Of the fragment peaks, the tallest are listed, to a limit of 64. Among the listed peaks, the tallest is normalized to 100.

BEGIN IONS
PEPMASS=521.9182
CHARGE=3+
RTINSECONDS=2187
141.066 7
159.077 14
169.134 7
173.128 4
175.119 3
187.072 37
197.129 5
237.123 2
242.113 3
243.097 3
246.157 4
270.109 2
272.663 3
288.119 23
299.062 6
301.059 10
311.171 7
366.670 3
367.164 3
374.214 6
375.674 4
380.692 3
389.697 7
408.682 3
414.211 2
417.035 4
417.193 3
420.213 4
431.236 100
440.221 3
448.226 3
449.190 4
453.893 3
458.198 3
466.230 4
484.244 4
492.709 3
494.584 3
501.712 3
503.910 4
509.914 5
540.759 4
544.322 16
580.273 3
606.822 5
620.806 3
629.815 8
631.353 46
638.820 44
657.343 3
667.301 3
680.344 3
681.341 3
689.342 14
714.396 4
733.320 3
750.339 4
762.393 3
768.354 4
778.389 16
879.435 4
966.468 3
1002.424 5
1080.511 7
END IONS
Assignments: y1 (175.119); y2 (246.157); y3 (374.214); y4 (431.236); y5 (544.322); y5^2 (272.663); y6 (631.353); y7 (778.389); y7^2 (389.697); y8 (879.435); y8^2 (440.221); y9 (966.468); y10 (1080.511); y10^2 (540.759); y12^2 (638.820); y13^2 (689.342); b2 (187.072); b3 (288.119); b5 (484.244); y4-17 (414.211); y7-18^2 (380.692); y12-64^2 (606.822); y12-18^2 (629.815); y13-64^2 (657.343); y13-18^2 (680.344); b3-18 (270.109); b4-18 (367.164); b5-18 (466.230); b6-18 (580.273); b7-18 (667.301); b8-18 (768.354); b10-18 (1002.424); a2 (159.077); internal PV-28 (169.134); internal PV (197.129); internal PVN (311.171)
Top candidate: GETPVNSTM(ox)SIGQAR
Confidence: confident, 99%
Matched intensity: 81%
Protein match: Guanine nucleotide-binding protein G(I)/G(S)/G(O) subunit gamma-3 (GNG3, P63215)
Residues: 3-17
Taxon: Homo sapiens
Neutral mass: 1562.733 Da
Stretches of unproven order: G1-E2, P4-V5

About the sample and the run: Sample source (organism): Homo sapiens. The protein sample was treated with trypsin for digestion. Which fragmentation method? HCD.